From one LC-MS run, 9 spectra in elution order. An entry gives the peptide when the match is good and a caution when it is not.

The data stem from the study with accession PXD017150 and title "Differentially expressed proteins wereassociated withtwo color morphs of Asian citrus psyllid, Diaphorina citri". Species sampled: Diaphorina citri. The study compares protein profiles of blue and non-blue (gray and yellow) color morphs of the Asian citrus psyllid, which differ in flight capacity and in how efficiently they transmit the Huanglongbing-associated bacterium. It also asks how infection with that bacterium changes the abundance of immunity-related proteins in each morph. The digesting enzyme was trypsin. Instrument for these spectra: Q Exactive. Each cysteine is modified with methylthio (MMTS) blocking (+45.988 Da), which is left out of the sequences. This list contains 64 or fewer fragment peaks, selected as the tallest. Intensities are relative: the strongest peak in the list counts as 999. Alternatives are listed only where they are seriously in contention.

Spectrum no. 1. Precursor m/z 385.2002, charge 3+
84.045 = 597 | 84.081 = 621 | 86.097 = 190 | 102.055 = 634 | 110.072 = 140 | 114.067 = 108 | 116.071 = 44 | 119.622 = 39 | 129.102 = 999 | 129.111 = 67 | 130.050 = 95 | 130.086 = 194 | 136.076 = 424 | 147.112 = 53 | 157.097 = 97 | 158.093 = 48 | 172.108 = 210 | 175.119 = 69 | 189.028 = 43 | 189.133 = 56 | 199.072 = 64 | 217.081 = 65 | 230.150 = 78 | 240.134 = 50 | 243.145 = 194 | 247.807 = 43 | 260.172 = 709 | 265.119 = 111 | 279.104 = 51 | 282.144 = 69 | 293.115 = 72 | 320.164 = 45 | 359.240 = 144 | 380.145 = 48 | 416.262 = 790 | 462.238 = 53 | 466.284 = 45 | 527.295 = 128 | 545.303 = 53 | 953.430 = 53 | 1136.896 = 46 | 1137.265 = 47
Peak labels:
- y(1) +R[+14.0157], 189.133
- y(2) +A, 260.172
- y(3) +V, 359.240
- y(4) +G, 416.262
- y(5) +E, 545.303
- b(2) +TK, 230.150
- y(1)-NH3, 172.108
- y(2)-NH3, 243.145
- y(5)-H2O, 527.295
- internal-YES, 380.145
- imm E-H2O, 84.045
- imm K-NH3, 84.081
- imm E, 102.055
- imm Y, 136.076
Suggested sequence: TKYESEGVAR[+14.0157] (very likely)

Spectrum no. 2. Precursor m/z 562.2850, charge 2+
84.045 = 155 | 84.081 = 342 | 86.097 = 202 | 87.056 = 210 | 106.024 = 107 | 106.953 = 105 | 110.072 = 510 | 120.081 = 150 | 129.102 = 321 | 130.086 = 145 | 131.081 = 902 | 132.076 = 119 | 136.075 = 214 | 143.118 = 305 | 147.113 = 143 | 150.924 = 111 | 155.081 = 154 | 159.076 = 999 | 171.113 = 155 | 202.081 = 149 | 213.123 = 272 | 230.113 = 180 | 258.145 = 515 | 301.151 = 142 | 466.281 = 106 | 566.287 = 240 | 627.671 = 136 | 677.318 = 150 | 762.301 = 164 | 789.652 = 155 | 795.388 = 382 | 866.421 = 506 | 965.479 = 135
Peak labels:
- y(1) +K, 147.113
- y(4) +FE[+14.0157]E, 566.287
- y(6) +TQ, 795.388
- y(7) +A, 866.421
- b(2) +SA, 159.076
- b(3) +V, 258.145
- y(1)-H2O, 129.102
- y(1)-NH3, 130.086
- y(5)-NH3, 677.318
- a(2), 131.081
- internal-AV-CO, 143.118
- internal-AV, 171.113
- internal-TQ, 230.113
- internal-ATQ, 301.151
- imm E-H2O, 84.045
- imm K-NH3, 84.081
- imm F, 120.081
Suggested sequence: SAVATQFE[+14.0157]EK (toss-up); else SAVATQFEE[+14.0157]K (toss-up)

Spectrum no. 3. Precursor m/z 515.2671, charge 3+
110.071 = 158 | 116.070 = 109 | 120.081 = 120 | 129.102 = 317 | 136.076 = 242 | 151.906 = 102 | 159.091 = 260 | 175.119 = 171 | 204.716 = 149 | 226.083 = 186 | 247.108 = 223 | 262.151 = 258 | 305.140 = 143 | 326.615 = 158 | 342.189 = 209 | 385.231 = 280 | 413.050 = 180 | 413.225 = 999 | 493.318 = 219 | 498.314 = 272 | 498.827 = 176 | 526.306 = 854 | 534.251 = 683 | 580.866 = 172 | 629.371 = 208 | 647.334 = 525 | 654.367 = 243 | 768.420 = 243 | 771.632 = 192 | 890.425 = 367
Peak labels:
- y(1) +R, 175.119
- y(2) +S, 262.151
- y(4) +E[+14.0157]E, 534.251
- y(5) +L, 647.334
- y(7) +NE, 890.425
- b(3) +RAN, 342.189
- b(4) +A, 413.225
- b(5) +L, 526.306
- b(6) +Q, 654.367
- b(7) +N, 768.420
- a(4), 385.231
- a(5), 498.314
Suggested sequence: RANALQNELE[+14.0157]ESR (toss-up); else RANALQNELEE[+14.0157]SR (toss-up)

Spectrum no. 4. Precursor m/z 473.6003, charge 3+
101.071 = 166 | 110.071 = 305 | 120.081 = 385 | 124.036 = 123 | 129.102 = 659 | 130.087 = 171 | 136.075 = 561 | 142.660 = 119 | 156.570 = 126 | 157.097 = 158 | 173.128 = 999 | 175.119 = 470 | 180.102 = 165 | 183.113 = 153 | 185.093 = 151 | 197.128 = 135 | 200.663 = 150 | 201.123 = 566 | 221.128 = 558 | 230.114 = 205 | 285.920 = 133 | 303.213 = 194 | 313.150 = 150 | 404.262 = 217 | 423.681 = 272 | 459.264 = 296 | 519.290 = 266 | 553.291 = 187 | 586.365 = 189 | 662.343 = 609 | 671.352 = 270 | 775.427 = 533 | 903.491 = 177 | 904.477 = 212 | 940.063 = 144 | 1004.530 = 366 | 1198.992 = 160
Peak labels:
- y(1) +R, 175.119
- y(2) +K, 303.213
- y(3) +T, 404.262
- y(4) +D, 519.290
- y(5) +E[+14.0157], 662.343
- y(6) +L, 775.427
- y(7) +Q, 903.491
- y(8) +T, 1004.530
- y(9)(2+) +T, 553.291
- b(2) +IS, 201.123
- b(2)-H2O, 183.113
- a(2), 173.128
- internal-TQ, 230.114
- imm Q, 101.071
Suggested sequence: ISLTTQLE[+14.0157]DTKR (very likely)

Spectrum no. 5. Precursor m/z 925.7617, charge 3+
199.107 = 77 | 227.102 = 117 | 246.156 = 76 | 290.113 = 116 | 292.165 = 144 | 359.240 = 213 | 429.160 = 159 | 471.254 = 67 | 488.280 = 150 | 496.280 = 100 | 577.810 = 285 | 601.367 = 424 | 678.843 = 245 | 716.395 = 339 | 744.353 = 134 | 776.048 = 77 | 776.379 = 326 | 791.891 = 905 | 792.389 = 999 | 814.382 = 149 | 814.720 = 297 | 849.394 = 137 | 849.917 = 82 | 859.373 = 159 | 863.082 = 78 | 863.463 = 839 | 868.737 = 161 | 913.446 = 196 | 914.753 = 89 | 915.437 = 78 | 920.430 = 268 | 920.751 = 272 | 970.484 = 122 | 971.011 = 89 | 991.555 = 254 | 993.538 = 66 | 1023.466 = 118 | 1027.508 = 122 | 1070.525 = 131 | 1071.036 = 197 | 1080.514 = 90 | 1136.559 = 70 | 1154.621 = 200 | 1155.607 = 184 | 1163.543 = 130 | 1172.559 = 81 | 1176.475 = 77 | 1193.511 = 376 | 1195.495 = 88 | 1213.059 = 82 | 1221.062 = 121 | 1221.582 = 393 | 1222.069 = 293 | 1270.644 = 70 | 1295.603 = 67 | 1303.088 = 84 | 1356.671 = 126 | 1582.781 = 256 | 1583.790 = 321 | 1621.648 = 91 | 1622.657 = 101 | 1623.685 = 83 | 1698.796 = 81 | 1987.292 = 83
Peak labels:
- y(2) +AR, 246.156
- y(3) +L, 359.240
- y(4) +E, 488.280
- y(5) +L, 601.367
- y(6) +D, 716.395
- y(7) +F, 863.463
- y(8) +K, 991.555
- y(8)(2+), 496.280
- y(9) +Y, 1154.621
- y(9)(2+), 577.810
- y(11) +SD, 1356.671
- y(11)(2+), 678.843
- y(13) +PE, 1582.781
- y(13)(2+), 791.891
- y(14)(2+) +D, 849.394
- y(15)(2+) +K, 913.446
- y(18)(2+) +SNI, 1070.525
- y(20)(2+) +GE, 1163.543
- y(21)(2+) +N[+0.9840], 1221.062
- y(21)(3+), 814.382
- y(22)(3+) +Y, 868.737
- b(11), 1193.511
- b(15), 1621.648
- y(4)-NH3, 471.254
- b(11)-NH3, 1176.475
- internal-PE-CO, 199.107
- internal-PE, 227.102
- internal-YK, 292.165
- internal-DPES, 429.160
- y(13)(2+) 13C, 792.389
- y(21)(3+) 13C, 814.720
- y(18)(2+) 13C, 1071.036
- y(13) 13C, 1583.790
- b(15) 13C, 1622.657
Suggested sequence: GNYN[+0.9840]GESNIKDPESDYKFDLELAR (likely); else GNYNGESN[+0.9840]IKDPESDYKFDLELAR (long shot)

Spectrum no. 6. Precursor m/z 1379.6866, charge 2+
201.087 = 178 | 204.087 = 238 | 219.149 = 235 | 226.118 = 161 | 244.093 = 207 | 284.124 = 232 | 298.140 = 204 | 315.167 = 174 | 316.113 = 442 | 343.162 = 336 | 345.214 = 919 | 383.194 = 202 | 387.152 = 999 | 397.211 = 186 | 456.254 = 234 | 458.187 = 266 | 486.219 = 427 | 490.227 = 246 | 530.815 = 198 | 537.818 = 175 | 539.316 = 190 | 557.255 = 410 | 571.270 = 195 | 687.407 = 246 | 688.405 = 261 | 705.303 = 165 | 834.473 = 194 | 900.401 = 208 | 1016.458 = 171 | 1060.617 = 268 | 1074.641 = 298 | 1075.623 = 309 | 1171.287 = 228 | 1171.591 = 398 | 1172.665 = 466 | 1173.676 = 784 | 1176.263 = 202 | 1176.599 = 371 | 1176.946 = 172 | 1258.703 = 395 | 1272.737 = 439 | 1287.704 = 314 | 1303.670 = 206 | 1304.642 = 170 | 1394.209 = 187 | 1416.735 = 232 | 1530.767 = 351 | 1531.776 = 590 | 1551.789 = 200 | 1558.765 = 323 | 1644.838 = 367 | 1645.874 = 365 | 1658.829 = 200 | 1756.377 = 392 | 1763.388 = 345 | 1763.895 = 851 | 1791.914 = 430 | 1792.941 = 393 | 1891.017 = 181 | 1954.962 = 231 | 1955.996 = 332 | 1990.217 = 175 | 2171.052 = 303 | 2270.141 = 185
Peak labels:
- y(3) +PTK, 345.214
- y(6) +TLQ, 687.407
- y(7) +F, 834.473
- y(9) +QL, 1075.623
- y(10) +P, 1172.665
- y(11) +N[+0.9840], 1287.704
- y(12) +E, 1416.735
- y(13) +D, 1531.776
- y(14) +I, 1644.838
- y(15) +F, 1791.914
- y(16) +Y, 1954.962
- y(18) +DT, 2171.052
- y(19) +V, 2270.141
- y(4)-NH3, 456.254
- a(2), 219.149
- internal-GAVD, 343.162
Suggested sequence: FVNGAVDTYFIDEN[+0.9840]PQLFTLQPTK (near certain)

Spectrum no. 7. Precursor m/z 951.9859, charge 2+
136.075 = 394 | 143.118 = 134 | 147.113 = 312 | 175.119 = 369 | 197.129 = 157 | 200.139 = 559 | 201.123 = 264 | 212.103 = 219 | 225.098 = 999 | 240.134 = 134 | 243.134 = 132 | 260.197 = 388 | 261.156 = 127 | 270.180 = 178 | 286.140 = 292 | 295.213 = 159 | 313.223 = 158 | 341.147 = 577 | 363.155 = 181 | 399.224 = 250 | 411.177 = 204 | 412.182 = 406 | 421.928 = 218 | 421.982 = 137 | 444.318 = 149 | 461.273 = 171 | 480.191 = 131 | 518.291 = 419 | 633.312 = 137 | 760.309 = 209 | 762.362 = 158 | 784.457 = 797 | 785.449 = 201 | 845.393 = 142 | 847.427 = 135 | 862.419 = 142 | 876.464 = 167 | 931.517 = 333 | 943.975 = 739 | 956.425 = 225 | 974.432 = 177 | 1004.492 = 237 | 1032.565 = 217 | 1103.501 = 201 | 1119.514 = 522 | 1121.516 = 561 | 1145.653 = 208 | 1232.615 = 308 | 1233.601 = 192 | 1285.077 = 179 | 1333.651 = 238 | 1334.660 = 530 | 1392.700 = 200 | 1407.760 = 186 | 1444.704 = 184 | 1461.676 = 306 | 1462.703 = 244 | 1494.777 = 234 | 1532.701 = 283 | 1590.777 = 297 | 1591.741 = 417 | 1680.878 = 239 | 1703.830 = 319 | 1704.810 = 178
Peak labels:
- y(1) +R, 175.119
- y(4) +SLE[+14.0157], 518.291
- y(5) +D, 633.312
- y(6) +E, 762.362
- y(8) +EL, 1004.492
- y(9) +D, 1119.514
- y(10) +L, 1232.615
- y(11) +T, 1333.651
- y(14) +LEQ, 1703.830
- b(2) +AK, 200.139
- b(3) +L, 313.223
- b(7), 784.457
- b(3)-H2O, 295.213
Suggested sequence: AKLEQTLDELEDSLE[+14.0157]R (very likely)

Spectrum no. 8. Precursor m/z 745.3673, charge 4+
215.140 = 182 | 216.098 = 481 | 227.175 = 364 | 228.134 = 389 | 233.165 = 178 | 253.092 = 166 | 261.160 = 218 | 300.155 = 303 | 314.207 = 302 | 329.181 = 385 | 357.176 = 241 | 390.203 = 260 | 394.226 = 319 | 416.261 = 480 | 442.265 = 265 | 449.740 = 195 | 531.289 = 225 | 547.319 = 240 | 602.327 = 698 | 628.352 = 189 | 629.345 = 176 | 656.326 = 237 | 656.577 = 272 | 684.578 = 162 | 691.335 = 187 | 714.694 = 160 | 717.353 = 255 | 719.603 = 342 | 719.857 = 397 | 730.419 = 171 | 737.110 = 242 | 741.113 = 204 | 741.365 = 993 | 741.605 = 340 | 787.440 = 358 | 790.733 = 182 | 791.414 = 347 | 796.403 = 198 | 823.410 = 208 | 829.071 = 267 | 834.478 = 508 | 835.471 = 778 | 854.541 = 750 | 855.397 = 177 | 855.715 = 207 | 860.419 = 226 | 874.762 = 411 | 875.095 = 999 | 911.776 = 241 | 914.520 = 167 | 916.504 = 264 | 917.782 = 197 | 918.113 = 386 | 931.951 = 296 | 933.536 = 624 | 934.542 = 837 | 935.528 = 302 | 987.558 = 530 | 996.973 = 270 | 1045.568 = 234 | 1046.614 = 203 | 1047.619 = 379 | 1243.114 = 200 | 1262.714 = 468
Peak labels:
- y(3) +LQR, 416.261
- y(4) +D, 531.289
- y(5) +A, 602.327
- y(6) +K, 730.419
- y(7) +G, 787.440
- y(7)(2+), 394.226
- y(18)(3+), 714.694
- y(20)(3+) +ID, 790.733
- y(21)(2+) +D, 1243.114
- y(21)(3+), 829.071
- y(22)(3+) +H, 874.762
- y(22)(4+), 656.326
- y(23)(3+) +E, 917.782
- b(2) +NL, 228.134
- b(3) +E, 357.176
- b(14)(2+), 860.419
- b(15)(2+) +E[+14.0157], 931.951
- y(8)-H2O(2+), 449.740
- a(3), 329.181
- prec-NH3(4+), 741.113
- internal-ADL, 300.155
- y(22)(4+) 13C, 656.577
- y(22)(3+) 13C, 875.095
- y(23)(3+) 13C, 918.113
Suggested sequence: NLEHDIDNIREQLEE[+14.0157]EAEGKADLQR (toss-up); else NLEHDIDNIREQLEEEAE[+14.0157]GKADLQR (long shot); else NLEHDIDNIREQLEEE[+14.0157]AEGKADLQR (long shot); else NLEHDIDNIRE[+14.0157]QLEEEAEGKADLQR (long shot)

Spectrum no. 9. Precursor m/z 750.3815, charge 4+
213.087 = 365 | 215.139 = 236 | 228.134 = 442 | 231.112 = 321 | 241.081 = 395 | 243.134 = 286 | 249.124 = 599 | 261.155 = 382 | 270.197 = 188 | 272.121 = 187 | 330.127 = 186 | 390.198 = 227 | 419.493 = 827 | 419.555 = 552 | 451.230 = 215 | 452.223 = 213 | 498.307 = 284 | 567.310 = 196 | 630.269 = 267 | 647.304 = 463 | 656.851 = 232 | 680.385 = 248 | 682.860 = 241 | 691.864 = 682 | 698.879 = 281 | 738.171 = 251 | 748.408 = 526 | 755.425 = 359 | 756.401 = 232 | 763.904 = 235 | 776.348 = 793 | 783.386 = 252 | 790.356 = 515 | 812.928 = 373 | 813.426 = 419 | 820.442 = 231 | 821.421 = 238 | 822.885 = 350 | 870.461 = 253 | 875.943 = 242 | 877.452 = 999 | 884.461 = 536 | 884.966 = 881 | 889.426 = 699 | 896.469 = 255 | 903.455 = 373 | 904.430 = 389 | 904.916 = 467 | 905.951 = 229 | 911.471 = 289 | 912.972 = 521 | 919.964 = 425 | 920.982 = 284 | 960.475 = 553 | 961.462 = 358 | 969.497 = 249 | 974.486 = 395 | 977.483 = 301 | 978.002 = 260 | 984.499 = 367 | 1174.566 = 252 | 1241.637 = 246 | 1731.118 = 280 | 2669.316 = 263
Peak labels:
- y(2) +NK, 261.155
- y(3) +E, 390.198
- y(5) +QE, 647.304
- y(6) +E, 776.348
- y(7) +L, 889.426
- y(8) +A, 960.475
- y(10) +E[+14.0157]A, 1174.566
- b(2) +RL, 270.197
- b(4) +EV, 498.307
- b(7) +EKD, 870.461
- b(12)(2+), 691.864
- b(13)(2+) +L, 748.408
- b(14)(2+) +E, 812.928
- b(15)(2+) +E, 877.452
- b(16)(2+) +A, 912.972
- b(17)(2+) +E[+14.0157], 984.499
- y(5)-NH3, 630.269
- b(12)-H2O(2+), 682.860
- internal-EEA, 330.127
- b(14)(2+) 13C, 813.426
Suggested sequence: RLEVEKDELQAALEEAE[+14.0157]AALEQEENK (toss-up); else RLEVEKDELQAALEEAEAALE[+14.0157]QEENK (long shot)